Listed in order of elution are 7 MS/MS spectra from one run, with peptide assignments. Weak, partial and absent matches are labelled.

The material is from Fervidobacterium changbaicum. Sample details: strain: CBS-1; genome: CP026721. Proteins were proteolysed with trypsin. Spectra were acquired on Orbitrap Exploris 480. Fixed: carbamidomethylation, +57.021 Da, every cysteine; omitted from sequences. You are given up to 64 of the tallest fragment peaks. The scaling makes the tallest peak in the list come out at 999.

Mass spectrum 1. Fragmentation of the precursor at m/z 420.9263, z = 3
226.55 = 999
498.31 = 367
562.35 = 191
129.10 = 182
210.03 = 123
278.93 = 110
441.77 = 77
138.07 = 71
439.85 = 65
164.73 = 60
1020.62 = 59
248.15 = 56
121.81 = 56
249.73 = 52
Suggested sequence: HKLGLPVRGQR - highly likely, 90%
Modified residues: none | Calculated mass: 1259.7575 Da | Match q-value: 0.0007 | Protein: Small ribosomal subunit protein uS13 (rpsM, A0ABX5QRF7) | Protein positions: 92-102 | Precursor neutral mass: 1259.757 Da
Explained peaks:
498.31 → y9++
562.35 → y10++
441.77 → y8++
248.15 → b2-H2O

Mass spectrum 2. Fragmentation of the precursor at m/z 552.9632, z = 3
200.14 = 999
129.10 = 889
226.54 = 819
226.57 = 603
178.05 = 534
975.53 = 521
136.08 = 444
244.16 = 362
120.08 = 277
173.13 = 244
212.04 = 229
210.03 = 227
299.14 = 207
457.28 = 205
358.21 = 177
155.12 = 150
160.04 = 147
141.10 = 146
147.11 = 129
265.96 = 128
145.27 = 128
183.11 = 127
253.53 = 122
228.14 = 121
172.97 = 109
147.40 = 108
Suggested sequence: NIYYKGGGFSIVNPK - highly likely, 90%
Modified residues: none | Calculated mass: 1655.8671 Da | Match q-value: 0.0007 | Protein: ABC transporter substrate-binding protein (CBS1_04840, A0ABX5QRL8) | Protein positions: 227-241 | Precursor neutral mass: 1655.868 Da
Explained peaks:
200.14 → a2
129.10 → y1-H2O
975.53 → y10
136.08 → Y immonium
244.16 → y2
120.08 → F immonium
457.28 → y4
358.21 → y3
147.11 → y1
228.14 → b2

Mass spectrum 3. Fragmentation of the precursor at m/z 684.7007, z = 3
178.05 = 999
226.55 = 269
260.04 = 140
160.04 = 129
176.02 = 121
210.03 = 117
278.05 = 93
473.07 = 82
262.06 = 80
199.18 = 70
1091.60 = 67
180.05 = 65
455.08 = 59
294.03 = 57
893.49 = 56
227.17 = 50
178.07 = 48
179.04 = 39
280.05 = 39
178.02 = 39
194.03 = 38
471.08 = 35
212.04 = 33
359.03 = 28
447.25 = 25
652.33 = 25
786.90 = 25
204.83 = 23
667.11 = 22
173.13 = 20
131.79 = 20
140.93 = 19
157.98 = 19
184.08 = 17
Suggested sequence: IILEYGSANPTGPLTVGHGR - about even, 55%
Precursor neutral mass: 2051.080 Da
Explained peaks:
199.18 → a2
1091.60 → y11
893.49 → y9
227.17 → b2
447.25 → y9++

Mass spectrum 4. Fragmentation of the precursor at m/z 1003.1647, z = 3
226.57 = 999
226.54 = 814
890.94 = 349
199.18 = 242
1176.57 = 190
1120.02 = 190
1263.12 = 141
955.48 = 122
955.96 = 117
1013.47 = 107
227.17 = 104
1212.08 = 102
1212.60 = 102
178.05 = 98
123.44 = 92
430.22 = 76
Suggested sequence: LIEQTAIDVDEPGFDHYSGYGLVNAKR - about even, 60%
Precursor neutral mass: 3006.472 Da
Explained peaks:
890.94 → y16++
199.18 → a2
1176.57 → y21++
1120.02 → y20++
955.48 → y17++
227.17 → b2
1212.08 → y22++

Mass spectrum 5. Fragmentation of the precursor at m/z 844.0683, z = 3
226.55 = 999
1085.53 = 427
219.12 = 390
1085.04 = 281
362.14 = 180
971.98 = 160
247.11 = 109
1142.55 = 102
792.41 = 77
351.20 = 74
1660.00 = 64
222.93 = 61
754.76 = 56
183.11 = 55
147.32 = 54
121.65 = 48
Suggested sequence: M[Oxidation]VDPEPFDRPYGLSSQSGLSFGK - about even, 60%
Precursor neutral mass: 2529.183 Da
Explained peaks:
219.12 → a2
362.14 → b3
971.98 → y18++
247.11 → b2
1142.55 → y21++
792.41 → y15++
351.20 → y3
183.11 → b2-CH4SO

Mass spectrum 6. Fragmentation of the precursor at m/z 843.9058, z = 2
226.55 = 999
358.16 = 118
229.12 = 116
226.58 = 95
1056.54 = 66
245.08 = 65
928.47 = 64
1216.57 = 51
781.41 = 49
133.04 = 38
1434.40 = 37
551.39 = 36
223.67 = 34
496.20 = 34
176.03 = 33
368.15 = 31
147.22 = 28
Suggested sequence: IDELCGAFGVDYLSK - highly likely, 90%
Modified residues: only the fixed ones | Calculated mass: 1685.7971 Da | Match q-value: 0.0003 | Precursor neutral mass: 1685.797 Da
Explained peaks:
358.16 → b3
229.12 → b2
1056.54 → y10
928.47 → y8
1216.57 → y11
781.41 → y7
133.04 → C(cam) immonium

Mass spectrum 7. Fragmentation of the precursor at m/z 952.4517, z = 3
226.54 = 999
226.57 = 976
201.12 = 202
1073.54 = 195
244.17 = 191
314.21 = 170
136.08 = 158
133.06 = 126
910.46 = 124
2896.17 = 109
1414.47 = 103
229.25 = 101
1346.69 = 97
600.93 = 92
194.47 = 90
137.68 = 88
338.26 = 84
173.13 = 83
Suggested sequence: SLIIDGQEFNYTENGTYTFTGPYPK - about even, 60%
Precursor neutral mass: 2854.333 Da
Explained peaks:
201.12 → b2
1073.54 → y9
244.17 → y2
314.21 → b3
136.08 → Y immonium
910.46 → y8
173.13 → a2